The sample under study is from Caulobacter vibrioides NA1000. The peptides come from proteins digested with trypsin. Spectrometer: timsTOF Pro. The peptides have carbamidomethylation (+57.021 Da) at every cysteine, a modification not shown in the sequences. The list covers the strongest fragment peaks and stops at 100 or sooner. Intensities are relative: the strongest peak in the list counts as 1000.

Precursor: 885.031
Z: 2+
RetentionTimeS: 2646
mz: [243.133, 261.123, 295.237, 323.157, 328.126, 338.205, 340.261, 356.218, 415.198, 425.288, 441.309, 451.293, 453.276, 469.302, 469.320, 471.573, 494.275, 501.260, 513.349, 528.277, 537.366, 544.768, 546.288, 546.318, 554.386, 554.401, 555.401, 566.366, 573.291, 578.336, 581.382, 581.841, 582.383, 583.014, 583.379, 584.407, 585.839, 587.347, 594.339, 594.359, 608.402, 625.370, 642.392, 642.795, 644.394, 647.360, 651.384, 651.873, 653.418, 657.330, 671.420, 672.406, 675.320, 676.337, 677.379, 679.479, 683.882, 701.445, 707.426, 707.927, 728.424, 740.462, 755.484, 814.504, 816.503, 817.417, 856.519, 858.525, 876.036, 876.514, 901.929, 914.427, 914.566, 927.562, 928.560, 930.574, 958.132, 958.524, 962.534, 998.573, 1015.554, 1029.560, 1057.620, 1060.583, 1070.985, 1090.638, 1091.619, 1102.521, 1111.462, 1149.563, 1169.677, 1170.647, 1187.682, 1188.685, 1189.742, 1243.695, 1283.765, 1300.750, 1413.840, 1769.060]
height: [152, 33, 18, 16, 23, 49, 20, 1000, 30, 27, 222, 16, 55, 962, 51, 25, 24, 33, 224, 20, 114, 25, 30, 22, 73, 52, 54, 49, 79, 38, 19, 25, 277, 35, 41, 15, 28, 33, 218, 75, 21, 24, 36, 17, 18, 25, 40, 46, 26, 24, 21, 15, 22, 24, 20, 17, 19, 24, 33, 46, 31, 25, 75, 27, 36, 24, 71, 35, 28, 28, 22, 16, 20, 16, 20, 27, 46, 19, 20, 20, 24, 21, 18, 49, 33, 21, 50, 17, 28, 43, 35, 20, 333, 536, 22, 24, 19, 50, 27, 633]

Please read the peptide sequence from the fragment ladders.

Precursor m/z = 885.031, charge = 2+, neutral mass = 1768.047 Da.

y series, C-terminal residue first, counted from water plus a proton (19.018):
y? 513.349: +494.331 = a gap, left open
y? 642.392: +129.043 = E
y? 755.484: +113.092 = L/I
y? 856.519: +101.035 = T
y? 927.562: +71.043 = A
y? 1090.638: +163.076 = Y
y? 1187.682: +97.044 = P
y? 1300.750: +113.068 = L/I
y? 1413.840: +113.090 = L/I
Interval from the last y ion to the full peptide (MH+): 355.21 = a gap, left open

b series, reading in from the N-terminus, initial value a proton (1.007):
b2 243.133: +242.126 = maybe E + L/I, or K + N; order not shown
b3 356.218: +113.085 = L/I
b4 469.302: +113.084 = L/I
b5 582.383: +113.081 = L/I

Partial sequence: <242.126>LLLPYATLE<494.331>. Leu and Ile weigh the same, so both are written L.

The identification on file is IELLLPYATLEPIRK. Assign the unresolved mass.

242.126: IE, 242.127 by calculation
494.331: PIRK, 494.333 by calculation
Whole peptide: calculated 1768.050 Da, measured 1768.047.

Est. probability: 99%
Fragment ions: 513.349 (y4); 642.392 (y5); 755.484 (y6); 856.519 (y7); 927.562 (y8); 1090.638 (y9); 1187.682 (y10); 594.339 (y10^2); 1300.750 (y11); 1413.840 (y12); 707.426 (y12^2); 243.133 (b2); 356.218 (b3); 469.302 (b4); 582.383 (b5); 625.370 (y5-NH3); 1169.677 (y10-H2O); 1170.647 (y10-NH3); 338.205 (b3-H2O); 451.293 (b4-H2O); 441.309 (a4); 554.386 (a5); 876.036 (precursor-H2O^2); 876.514 (precursor-NH3^2); 1769.060 (precursor); 261.123 (internal PY); 340.261 (internal LLL); 546.288 (internal PYATL); 707.927 (y12^2 isotope)